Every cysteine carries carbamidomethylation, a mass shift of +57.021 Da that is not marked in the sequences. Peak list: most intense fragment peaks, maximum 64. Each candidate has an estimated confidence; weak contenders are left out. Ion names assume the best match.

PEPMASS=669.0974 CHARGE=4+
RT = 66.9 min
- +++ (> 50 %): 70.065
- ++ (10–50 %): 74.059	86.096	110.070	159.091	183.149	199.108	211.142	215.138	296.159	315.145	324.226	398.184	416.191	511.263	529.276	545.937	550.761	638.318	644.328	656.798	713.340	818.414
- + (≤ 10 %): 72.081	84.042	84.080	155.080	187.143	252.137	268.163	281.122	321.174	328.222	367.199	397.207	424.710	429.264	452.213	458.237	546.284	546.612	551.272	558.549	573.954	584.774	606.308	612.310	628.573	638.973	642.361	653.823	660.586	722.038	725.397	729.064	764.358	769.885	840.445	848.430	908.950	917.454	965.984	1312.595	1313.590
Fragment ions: 74.059 [y1^2+ +K] | 321.174 [y3 +SS] | 452.213 [y4 +M] | 848.430 [y7 +PLW] | 550.761 [y9^2+ +DH] | 1312.595 [y11 +PD] | 656.798 [y11^2+] | 713.340 [y12^2+ +I] | 769.885 [y13^2+ +I] | 818.414 [y14^2+ +P] | 545.937 [y14^3+] | 917.454 [y16^2+ +PT] | 965.984 [y17^2+ +P] | 644.328 [y17^3+] | 315.145 [b3 +AGW] | 416.191 [b4 +T] | 529.276 [b5 +I] | 642.361 [b6 +I] | 840.445 [b8 +TP] | 908.950 [y16-NH3^2+] | 398.184 [b4-H2O] | 511.263 [b5-H2O] | 725.397 [b7-H2O] | 183.149 [int(PI-CO)] | 187.143 [int(TI-CO)] | 199.108 [int(TP)] | 211.142 [int(PI)] | 215.138 [int(TI)] | 296.159 [int(TPP)] | 324.226 [int(PII)] | 328.222 [int(TII)] | 397.207 [int(TPPT)] | 458.237 [int(GWTI)] | 70.065 [immonium P] | 84.080 [immonium K-NH3] | 86.096 [immonium L/I] | 110.070 [immonium H] | 159.091 [immonium W] | 1313.590 [y11 isotope]
Leading candidate: AGWTIITPPTPIIPDDHPLWMSSK
Estimated probability: 0.99
Modified residues: none | Molecular formula: C125H189N29O34S | Calculated mass: 2672.3672 Da | Bond coverage: 15 of 23 | Protein: Glycine amidinotransferase, mitochondrial (GATM, P50440) | Observed mass: 2672.360 Da | Order not shown by the fragments: A1-W3, P9-T10, P14-D15, D16-H17, P18-W20

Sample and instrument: Species of origin: Homo sapiens. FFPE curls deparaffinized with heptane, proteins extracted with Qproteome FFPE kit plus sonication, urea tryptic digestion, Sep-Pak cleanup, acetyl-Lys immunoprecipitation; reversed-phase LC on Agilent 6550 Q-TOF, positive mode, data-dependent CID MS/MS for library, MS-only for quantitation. The sample: material: kidney explant tissue (formalin-fixed paraffin-embedded); clinical group: non-diabetic control. Digestion: trypsin. Acquisition: CID on 6550 iFunnel Q-TOF LC/MS.